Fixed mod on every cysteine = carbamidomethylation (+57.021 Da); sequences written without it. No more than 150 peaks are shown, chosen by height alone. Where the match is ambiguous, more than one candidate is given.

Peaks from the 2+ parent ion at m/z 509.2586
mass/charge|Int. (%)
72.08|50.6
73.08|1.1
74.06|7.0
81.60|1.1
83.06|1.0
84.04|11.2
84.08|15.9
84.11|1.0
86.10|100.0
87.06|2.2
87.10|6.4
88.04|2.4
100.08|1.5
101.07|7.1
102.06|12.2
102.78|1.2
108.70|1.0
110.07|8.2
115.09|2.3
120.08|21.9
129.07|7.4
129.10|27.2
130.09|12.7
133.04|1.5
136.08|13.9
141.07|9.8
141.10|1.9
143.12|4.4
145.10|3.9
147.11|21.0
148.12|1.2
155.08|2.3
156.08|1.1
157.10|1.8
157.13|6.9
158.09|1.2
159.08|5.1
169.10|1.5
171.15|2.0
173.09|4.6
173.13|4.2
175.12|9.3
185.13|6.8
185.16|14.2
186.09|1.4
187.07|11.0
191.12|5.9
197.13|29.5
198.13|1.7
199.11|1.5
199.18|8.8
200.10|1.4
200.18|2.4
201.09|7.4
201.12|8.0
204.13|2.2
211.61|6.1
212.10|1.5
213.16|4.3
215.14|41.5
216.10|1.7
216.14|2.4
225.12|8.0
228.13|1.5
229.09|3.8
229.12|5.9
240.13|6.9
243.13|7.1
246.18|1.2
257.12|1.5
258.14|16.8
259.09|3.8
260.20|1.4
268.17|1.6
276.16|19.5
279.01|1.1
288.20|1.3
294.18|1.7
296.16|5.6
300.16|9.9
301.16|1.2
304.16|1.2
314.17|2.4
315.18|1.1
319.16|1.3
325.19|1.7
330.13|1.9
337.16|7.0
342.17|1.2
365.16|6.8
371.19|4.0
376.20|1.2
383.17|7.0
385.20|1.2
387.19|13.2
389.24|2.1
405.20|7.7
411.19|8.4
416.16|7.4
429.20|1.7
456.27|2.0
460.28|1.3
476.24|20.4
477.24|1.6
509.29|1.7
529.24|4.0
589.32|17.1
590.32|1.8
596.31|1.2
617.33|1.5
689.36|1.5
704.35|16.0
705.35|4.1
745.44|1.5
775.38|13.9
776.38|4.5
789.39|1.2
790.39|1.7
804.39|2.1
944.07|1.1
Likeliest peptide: ELADLAEEK
Confidence: 99%
Calculated mass: 1016.5026 Da | Precursor mass error: +0.0 ppm | Explained intensity: 60% | Bond coverage: 7 of 8 | Neutral mass: 1016.503 Da | Order taken from the database: E1-L2
Labelled peaks:
* 147.11 = y1
* 276.16 = y2
* 405.20 = y3
* 476.24 = y4
* 589.32 = y5
* 704.35 = y6
* 775.38 = y7
* 243.13 = b2
* 314.17 = b3
* 429.20 = b4
* 129.10 = y1-H2O
* 130.09 = y1-NH3
* 258.14 = y2-H2O
* 387.19 = y3-H2O
* 225.12 = b2-H2O
* 296.16 = b3-H2O
* 411.19 = b4-H2O
* 102.06 = a1
* 215.14 = a2
* 157.13 = int. LA-CO
* 159.08 = int. AD-CO
* 173.09 = int. AE-CO
* 185.13 = int. LA
* 187.07 = int. AD
* 201.09 = int. AE
* 201.12 = int. DL-CO
* 229.12 = int. DL
* 259.09 = int. EE
* 300.16 = int. LAD
* 330.13 = int. AEE
* 371.19 = int. ADLA
* 84.04 = imm E-H2O
* 84.08 = imm K-NH3
* 86.10 = imm L/I
* 88.04 = imm D
* 87.10 = imm L/I iso1
* 148.12 = y1 iso1
* 216.14 = a2 iso1
* 301.16 = int. LAD iso1
* 315.18 = b3 iso1
* 477.24 = y4 iso1
* 590.32 = y5 iso1
* 705.35 = y6 iso1
* 776.38 = y7 iso1

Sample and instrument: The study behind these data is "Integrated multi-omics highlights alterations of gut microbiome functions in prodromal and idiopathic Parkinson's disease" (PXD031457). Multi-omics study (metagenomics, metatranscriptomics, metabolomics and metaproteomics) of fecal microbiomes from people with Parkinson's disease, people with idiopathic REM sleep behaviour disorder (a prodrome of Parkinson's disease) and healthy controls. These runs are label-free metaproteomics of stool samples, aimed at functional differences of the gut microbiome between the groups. The digestion used trypsin. Spectra were acquired on Q Exactive HF.